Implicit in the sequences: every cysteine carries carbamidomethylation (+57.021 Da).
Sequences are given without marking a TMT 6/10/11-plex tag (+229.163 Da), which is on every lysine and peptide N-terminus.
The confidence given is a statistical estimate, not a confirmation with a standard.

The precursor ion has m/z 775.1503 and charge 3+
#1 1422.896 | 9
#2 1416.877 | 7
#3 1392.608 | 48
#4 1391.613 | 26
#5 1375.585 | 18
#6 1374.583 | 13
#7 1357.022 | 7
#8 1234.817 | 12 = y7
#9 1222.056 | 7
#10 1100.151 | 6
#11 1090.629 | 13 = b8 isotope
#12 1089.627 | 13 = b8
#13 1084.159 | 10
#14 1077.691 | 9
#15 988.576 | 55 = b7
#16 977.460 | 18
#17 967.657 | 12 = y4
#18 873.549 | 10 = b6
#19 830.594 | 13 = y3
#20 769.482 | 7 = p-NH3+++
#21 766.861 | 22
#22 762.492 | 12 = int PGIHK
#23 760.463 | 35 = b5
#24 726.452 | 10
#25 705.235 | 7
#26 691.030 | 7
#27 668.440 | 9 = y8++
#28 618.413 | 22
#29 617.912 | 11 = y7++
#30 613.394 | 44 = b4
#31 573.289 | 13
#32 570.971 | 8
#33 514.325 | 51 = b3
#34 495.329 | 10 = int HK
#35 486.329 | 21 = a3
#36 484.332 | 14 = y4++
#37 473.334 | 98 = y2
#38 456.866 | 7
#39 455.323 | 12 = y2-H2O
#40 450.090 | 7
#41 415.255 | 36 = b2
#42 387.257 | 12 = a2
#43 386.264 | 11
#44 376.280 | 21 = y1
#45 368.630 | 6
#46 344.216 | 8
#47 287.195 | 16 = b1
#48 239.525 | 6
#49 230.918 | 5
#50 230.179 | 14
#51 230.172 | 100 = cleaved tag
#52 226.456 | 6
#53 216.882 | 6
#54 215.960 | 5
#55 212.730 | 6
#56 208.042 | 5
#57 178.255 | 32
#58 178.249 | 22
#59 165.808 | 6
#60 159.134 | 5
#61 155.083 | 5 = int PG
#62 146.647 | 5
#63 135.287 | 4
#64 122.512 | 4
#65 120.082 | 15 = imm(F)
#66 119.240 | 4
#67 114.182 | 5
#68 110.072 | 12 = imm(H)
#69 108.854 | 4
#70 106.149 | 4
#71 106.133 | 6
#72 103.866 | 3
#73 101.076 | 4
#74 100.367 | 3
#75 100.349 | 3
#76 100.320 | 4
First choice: GQVVFLDTPGIHKPK
Match confidence: almost certain, 99%
Alternative assignments: none close
Mods: only the fixed ones; Chemical formula: C100[13C]12H182N23[15N]3O26; Calculated monoisotopic mass: 2322.4032 Da; Intensity explained: 58%; Bonds covered: 12 of 14; Species: Desulfitobacterium hafniense; Observed mass: 2322.429 Da

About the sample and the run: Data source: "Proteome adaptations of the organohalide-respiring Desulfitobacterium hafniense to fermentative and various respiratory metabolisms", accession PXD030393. Sample species: Desulfitobacterium hafniense DCB-2. Conditions of this sample: strain: DCB-2; material: cells; extract: OFF-Gel peptide fraction; fraction: 11. Proteins were subjected to digestion with trypsin. Which instrument and fragmentation? Orbitrap Fusion Lumos and HCD.